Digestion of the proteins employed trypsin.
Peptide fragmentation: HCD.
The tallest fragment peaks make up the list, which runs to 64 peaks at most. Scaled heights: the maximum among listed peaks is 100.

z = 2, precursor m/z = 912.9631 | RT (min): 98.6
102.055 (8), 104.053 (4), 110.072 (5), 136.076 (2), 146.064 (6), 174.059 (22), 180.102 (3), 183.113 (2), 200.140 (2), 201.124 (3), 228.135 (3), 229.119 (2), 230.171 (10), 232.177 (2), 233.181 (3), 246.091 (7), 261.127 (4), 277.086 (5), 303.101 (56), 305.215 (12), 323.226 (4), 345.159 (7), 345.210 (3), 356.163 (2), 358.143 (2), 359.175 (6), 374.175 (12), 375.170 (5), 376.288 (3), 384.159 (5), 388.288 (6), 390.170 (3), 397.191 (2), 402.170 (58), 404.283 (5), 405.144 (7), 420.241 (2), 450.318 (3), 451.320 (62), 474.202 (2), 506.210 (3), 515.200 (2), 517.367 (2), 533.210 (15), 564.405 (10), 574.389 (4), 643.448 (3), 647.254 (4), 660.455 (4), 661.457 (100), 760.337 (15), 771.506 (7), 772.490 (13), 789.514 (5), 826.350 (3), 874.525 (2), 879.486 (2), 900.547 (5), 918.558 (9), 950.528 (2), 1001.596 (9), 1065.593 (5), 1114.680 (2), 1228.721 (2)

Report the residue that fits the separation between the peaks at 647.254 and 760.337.
The separation is 113.083, consistent with leucine or isoleucine (L/I) at residue mass 113.084.

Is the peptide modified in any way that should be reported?
Affirmative: acetylation on the N-terminus, oxidation on M7 and a TMTpro tag on K12.

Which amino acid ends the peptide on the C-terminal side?
Lysine (K).

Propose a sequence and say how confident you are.
- (+42.01)-MEVMNLM(+15.99)EQPIK(+304.21) (secure)

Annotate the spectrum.
102.055 (Imm-E), 104.053 (Imm-M), 146.064 (a1), 174.059 (b1), 200.140 (int NL-CO), 201.124 (int EV-CO), 228.135 (int NL), 229.119 (int EV), 246.091 (int MN), 261.127 (int LM(+15.99)), 277.086 (int M(+15.99)E), 303.101 (b2), 305.215 (tag ion), 345.159 (int VMN), 359.175 (int MNL), 374.175 (a3), 375.170 (int NLM(+15.99)), 384.159 (b3-H2O), 390.170 (int LM(+15.99)E), 402.170 (b3), 405.144 (int M(+15.99)EQ), 451.320 (y1), 474.202 (int EVMN), 506.210 (int MNLM(+15.99)), 515.200 (b4-H2O), 533.210 (b4), 564.405 (y2), 643.448 (y3-H2O), 647.254 (b5), 661.457 (y3), 760.337 (b6), 771.506 (y4-H2O), 772.490 (y4-NH3), 789.514 (y4), 900.547 (y5-H2O), 918.558 (y5), 1001.596 (y6-CH4SO), 1065.593 (y6), 1114.680 (y7-CH4SO), 1228.721 (y8-CH4SO)

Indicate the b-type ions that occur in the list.
b1, b2, b3, b4, b5 and b6.

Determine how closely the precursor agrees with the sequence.
Since the calculated m/z is 912.9651, the error works out to -2.2 ppm.

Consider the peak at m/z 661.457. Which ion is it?
It is y3 at m/z 661.457: the last 3 residues (PIK), charge 1+.